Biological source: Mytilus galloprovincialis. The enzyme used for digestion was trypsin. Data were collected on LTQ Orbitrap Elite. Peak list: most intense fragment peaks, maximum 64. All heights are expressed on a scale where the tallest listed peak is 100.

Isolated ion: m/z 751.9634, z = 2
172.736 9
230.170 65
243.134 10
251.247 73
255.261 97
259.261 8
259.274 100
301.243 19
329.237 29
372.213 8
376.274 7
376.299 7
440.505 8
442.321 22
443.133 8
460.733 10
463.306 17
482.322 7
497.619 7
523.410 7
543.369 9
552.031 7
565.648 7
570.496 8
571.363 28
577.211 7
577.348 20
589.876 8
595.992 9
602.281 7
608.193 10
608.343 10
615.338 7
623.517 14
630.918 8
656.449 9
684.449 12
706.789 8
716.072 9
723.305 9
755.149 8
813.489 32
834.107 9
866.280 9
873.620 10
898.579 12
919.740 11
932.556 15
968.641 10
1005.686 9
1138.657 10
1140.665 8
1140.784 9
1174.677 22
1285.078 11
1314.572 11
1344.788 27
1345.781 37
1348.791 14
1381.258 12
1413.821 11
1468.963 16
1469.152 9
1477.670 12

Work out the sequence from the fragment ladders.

A neutral mass of 1501.912 Da follows from the precursor at m/z 751.9634 with charge 2+.

y-ion ladder, read starting at the C-terminus, from H2O plus a proton (19.018):
y1 376.274: +357.256 = K(+229.16)
y2 463.306: +87.032 = S
y3 577.348: +114.042 = N
y(n) 932.556: +355.208 = an open gap
y(n) 1174.677: +242.121 = a gap that may be E + L/I, or N + Q (this step gives no order)
Subtract the last y ion from the whole peptide (MH+): 328.24 = V with the terminal +229.16

b series read N-terminus first; origin at a proton (1.007):
b1 329.237: +328.230 = V with the terminal +229.16
b2 442.321: +113.084 = L/I
b3 571.363: +129.042 = E
b4 684.449: +113.086 = L/I
b5 813.489: +129.040 = E

b 813.489 plus y 577.348 differs from the neutral mass plus two protons by 113.09 = L/I

Matched to [+229.1629]-VIELEINSK[+229.1629], 1501.912 Da calc. These steps cannot tell L from I.

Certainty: 0.99
What each peak is: [(376.274, "y_1 +K[+229.1629]"), (463.306, "y_2 +S"), (577.348, "y_3 +N"), (932.556, "y_6 +LEI"), (1174.677, "y_8 +IE"), (329.237, "b_1 +[+229.1629]-V"), (442.321, "b_2 +I"), (571.363, "b_3 +E"), (684.449, "b_4 +L"), (813.489, "b_5 +E"), (301.243, "a_1"), (543.369, "a_3"), (656.449, "a_4"), (230.170, "whole tag")]